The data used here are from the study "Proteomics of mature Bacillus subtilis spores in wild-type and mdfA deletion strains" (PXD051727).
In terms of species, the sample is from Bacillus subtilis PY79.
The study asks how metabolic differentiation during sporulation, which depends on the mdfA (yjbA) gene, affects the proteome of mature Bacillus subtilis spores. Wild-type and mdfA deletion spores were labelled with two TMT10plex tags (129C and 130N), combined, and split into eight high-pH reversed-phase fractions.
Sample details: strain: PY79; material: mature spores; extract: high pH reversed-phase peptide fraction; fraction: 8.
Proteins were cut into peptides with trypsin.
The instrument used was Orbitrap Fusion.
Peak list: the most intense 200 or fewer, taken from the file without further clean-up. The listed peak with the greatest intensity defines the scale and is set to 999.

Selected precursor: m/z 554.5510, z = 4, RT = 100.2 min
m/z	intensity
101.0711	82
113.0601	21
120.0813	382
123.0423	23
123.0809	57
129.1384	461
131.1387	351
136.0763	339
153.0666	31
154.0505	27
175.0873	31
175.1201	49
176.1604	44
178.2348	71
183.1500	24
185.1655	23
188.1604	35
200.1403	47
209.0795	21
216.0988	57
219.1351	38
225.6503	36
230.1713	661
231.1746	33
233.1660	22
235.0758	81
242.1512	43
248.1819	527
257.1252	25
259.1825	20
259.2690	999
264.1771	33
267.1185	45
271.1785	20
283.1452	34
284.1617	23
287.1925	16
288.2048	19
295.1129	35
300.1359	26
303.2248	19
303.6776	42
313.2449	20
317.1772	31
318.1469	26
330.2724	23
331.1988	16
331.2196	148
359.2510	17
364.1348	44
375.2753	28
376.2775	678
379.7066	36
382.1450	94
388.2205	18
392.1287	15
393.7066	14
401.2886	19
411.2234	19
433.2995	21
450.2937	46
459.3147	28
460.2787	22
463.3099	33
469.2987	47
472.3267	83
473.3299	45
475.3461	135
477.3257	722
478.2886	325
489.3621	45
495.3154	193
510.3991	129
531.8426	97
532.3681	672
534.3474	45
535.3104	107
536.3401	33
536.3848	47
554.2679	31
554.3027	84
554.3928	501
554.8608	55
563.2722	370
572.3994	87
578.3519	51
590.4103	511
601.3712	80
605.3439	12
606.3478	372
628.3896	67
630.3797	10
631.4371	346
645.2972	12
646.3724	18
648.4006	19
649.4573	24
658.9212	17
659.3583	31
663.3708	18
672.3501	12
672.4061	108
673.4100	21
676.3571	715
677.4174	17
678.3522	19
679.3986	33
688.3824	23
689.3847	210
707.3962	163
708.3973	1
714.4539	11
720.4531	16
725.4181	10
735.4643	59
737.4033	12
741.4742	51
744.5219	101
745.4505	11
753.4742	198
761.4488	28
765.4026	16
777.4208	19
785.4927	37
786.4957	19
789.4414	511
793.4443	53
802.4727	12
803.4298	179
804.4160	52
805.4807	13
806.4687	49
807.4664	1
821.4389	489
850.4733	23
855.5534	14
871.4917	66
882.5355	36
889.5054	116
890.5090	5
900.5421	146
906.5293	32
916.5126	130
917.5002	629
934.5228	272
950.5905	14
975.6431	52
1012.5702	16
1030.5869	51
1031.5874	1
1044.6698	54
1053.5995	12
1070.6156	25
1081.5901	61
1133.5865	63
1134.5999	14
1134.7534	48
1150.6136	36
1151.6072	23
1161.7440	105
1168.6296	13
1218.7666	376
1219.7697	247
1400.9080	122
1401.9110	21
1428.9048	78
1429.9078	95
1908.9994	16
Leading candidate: [+229.1629]-TFQTNIFSM[+15.9949]FYLTK[+229.1629] [99%]
Modified residues: a TMT 6/10/11-plex tag on the N-terminus, oxidation on M9 and a TMT 6/10/11-plex tag on K14 | Calculated mass: 2214.1801 Da | Mass error: -2.3 ppm | Share of listed intensity explained: 47% | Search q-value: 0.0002 | Organism: Bacillus subtilis | Order not fixed by the main ion series: none
Labelled peaks: 376.2775 y(1) +K[+229.1629], 477.3257 y(2) +T, 590.4103 y(3) +L, 753.4742 y(4) +Y, 900.5421 y(5) +F, 331.2196 b(1) +[+229.1629]-T, 478.2886 b(2) +F, 606.3478 b(3) +Q, 707.3962 b(4) +T, 821.4389 b(5) +N, 934.5228 b(6) +I, 1081.5901 b(7) +F, 1168.6296 b(8) +S, 359.2510 y(1)-NH3, 459.3147 y(2)-H2O, 572.3994 y(3)-H2O, 287.1925 y(3)-NH3^2, 735.4643 y(4)-H2O, 882.5355 y(5)-H2O, 1070.6156 y(7)-CH4SO, 460.2787 b(2)-H2O, 689.3847 b(4)-H2O, 803.4298 b(5)-H2O, 804.4160 b(5)-NH3, 916.5126 b(6)-H2O, 917.5002 b(6)-NH3, 1150.6136 b(8)-H2O, 303.2248 a(1), 450.2937 a(2), 578.3519 a(3), 679.3986 a(4), 793.4443 a(5), 906.5293 a(6), 1053.5995 a(7), 216.0988 TN internal, 235.0758 SM[+15.9949] internal, 267.1185 M[+15.9949]F-CO internal, 295.1129 M[+15.9949]F internal, 364.1348 FSM[+15.9949]-H2O internal, 382.1450 FSM[+15.9949] internal, 101.0711 immonium Q, 120.0813 immonium F, 136.0763 immonium Y, 230.1713 cleaved tag, 129.1384 reporter ion, 131.1387 reporter ion, 231.1746 cleaved tag M+1, 708.3973 b(4) M+1, 1151.6072 b(8)-H2O M+1